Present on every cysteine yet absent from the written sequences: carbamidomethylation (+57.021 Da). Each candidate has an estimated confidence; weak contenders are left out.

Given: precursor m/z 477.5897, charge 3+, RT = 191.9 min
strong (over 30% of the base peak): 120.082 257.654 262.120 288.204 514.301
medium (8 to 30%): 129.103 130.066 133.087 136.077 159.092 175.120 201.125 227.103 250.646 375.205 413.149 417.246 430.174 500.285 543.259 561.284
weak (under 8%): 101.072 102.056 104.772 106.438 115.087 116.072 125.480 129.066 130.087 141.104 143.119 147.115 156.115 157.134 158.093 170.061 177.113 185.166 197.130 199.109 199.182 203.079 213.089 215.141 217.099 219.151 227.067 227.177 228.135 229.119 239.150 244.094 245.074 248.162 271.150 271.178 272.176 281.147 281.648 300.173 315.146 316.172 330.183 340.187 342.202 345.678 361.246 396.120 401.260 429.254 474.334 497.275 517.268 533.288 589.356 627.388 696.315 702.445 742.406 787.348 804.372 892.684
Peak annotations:
  175.120 y(1)
  288.204 y(2)
  417.246 y(3)
  514.301 y(4)
  257.654 y(4)^2
  627.388 y(5)
  742.406 y(6)
  262.120 b(2)
  375.205 b(3)
  561.284 b(4)
  804.372 b(6)
  158.093 y(1)-NH3
  271.178 y(2)-NH3
  497.275 y(4)-NH3
  787.348 b(6)-NH3
  533.288 a(4)
  199.109 internal PE-CO
  201.125 internal DL-CO
  227.103 internal PE
  228.135 internal NL
  229.119 internal DL
  244.094 internal QD
  272.176 internal LW-CO
  300.173 internal LW
  315.146 internal WQ
  340.187 internal LPE
  430.174 internal WQD
  543.259 internal LWQD
  101.072 imm. Q
  102.056 imm. E
  120.082 imm. F
  159.092 imm. W
Candidate sequences:
1. FNLWQDLPEIR (0.99)
Calculated mass: 1429.7354 Da
Precursor mass error: +8.3 ppm
Bond coverage: 9 of 10
From protein: Ephexin-1 (NGEF, Q8N5V2)
Location: 249-259
Organism: Homo sapiens

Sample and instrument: Species: Homo sapiens. Conditions of this sample: method: Q Exactive, LC-MS/MS. Peptides were produced with trypsin as the protease. The technique used to fragment the peptides was HCD.